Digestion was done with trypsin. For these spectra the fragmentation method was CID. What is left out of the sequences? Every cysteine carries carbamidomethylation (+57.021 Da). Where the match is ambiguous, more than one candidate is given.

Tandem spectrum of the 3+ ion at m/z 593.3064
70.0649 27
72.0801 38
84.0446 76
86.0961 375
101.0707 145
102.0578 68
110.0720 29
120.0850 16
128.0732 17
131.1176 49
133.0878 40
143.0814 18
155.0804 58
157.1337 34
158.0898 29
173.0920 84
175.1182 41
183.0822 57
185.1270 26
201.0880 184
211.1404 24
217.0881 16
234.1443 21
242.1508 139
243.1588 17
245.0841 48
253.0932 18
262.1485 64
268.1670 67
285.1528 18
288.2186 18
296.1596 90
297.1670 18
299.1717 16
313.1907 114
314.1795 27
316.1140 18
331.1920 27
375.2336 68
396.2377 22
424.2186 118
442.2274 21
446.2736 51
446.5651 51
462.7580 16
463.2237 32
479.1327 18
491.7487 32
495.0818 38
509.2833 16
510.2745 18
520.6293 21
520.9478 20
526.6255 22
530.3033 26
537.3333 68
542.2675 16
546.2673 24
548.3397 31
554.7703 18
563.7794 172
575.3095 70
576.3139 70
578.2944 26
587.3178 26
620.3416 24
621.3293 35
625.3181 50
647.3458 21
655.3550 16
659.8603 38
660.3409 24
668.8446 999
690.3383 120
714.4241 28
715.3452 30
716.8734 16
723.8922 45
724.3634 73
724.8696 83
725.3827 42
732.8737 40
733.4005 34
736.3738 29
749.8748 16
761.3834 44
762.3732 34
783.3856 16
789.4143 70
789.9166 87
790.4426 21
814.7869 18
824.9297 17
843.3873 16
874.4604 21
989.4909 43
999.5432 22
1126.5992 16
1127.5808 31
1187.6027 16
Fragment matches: 175.1182 y1 | 262.1485 y2 | 375.2336 y3 | 446.2736 y4 | 575.3095 y5 | 690.3383 y6 | 761.3834 y7 | 874.4604 y8 | 989.4909 y9 | 563.7794 y10^2 | 668.8446 y12^2 | 732.8737 y13^2 | 824.9297 y15^2 | 201.0880 b2 | 442.2274 b4 | 789.4143 b7 | 158.0898 y1-NH3 | 554.7703 y10-H2O^2 | 660.3409 y12-NH3^2 | 724.3634 y13-NH3^2 | 296.1596 b3-H2O | 424.2186 b4-H2O | 999.5432 b9-H2O | 749.8748 b14-H2O^2 | 173.0920 a2 | 157.1337 int(AL-CO) | 185.1270 int(AL) | 242.1508 int(LQ) | 253.0932 int(HD) | 316.1140 int(ADE) | 576.3139 int(PIHDL) | 647.3458 int(PIHDLA) | 70.0649 imm(P) | 84.0446 imm(E-H2O) | 86.0961 imm(L/I) | 101.0707 imm(Q) | 110.0720 imm(H) | 724.8696 y13-NH3^2 iso1
Matches:
* EALQPIHDLADEAISR	0.99
PTMs: none; Formula: C76H124N22O27; Calculated monoisotopic mass: 1776.9006 Da; Error: -1.8 ppm; Bond coverage: 14 of 15; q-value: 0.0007; Neutral mass: 1776.897 Da